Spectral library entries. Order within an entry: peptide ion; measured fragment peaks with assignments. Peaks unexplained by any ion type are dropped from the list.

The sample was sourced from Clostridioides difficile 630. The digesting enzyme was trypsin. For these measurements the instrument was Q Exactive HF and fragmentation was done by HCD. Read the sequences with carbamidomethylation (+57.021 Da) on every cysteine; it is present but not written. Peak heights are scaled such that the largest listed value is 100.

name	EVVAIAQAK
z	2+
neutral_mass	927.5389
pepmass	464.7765
Peak m/z  Abundance  label
101.071  3  imm(Q)
102.055  7  a1
129.103  14  y1-H2O
130.086  6  y1-NH3
143.118  15  internal VA-CO
147.113  14  y1
157.134  12  internal AI-CO
171.113  9  internal VA
185.129  11  internal AI
200.103  18  internal AQ
200.138  5  y2-H2O
201.124  100  a2
211.108  14  b2-H2O
218.150  26  y2
229.119  31  b2
256.165  2  internal AIA
271.140  9  internal AQA
284.196  7  internal VAI
310.177  44  b3-H2O
313.187  11  internal IAQ
328.197  14  y3-H2O
329.182  14  y3-NH3
346.211  15  y3
355.235  3  internal VAIA
381.214  13  b4-H2O
384.224  8  internal AIAQ
400.218  2  y4-NH3
417.246  75  y4
530.330  53  y5
601.367  86  y6
700.436  46  y7
Probability: 99%

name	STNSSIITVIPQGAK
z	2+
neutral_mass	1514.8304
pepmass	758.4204
Peak m/z  Abundance  label
129.103  18  y1-H2O
147.113  10  y1
189.088  5  b2
201.125  4  y2-NH3
258.146  3  y3-NH3
275.173  6  y3
283.141  4  internal PQG
285.121  3  b3-H2O
303.134  3  b3
354.182  5  internal PQGA
390.168  4  b4
459.187  3  b5-H2O
500.283  100  y5
572.272  5  b6-H2O
613.368  21  y6
712.441  10  y7
813.487  29  y8
926.568  38  y9
1039.657  9  y10
1126.688  3  y11
Probability: 99%

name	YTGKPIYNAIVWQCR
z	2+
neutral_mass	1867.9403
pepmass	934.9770
Peak m/z  Abundance  label
133.043  8  imm(C(cam))
136.076  9  imm(Y)
183.150  6  internal PI-CO
186.124  66  internal GK
211.144  4  internal PI
237.125  8  a2
247.108  3  b2-H2O
265.118  6  b2
287.171  13  internal TGK
289.098  4  internal QC
304.129  9  b3-H2O
374.207  6  internal PIY
432.227  4  b4-H2O
450.236  5  b4
463.209  6  y3
547.288  2  b5
649.287  11  y4
660.370  2  b6
710.367  2  y11++
748.365  10  y5
774.407  4  y12++
861.438  8  y6
932.475  7  y7
1046.523  16  y8
1192.574  14  y9-NH3
1209.587  22  y9
1322.682  6  y10
1402.695  3  y11-NH3
1419.721  100  y11
1604.828  2  y13
Probability: 99%

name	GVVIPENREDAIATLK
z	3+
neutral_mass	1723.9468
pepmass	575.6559
Peak m/z  Abundance  label
129.103  93  a2
130.087  14  y1-NH3
147.113  27  y1
157.098  30  b2
185.165  28  internal VI-CO
211.144  19  internal IP
213.160  6  internal VI
256.166  55  b3
260.197  14  y2
361.244  11  y3
432.283  8  y4
565.813  13  y10++
616.405  5  y6
669.852  10  y12-H2O++
670.350  11  y12-NH3++
678.859  100  y12++
735.401  23  y13++
741.312  8  internal PENRED
784.936  17  y14++
1356.706  6  y12
Probability: 99%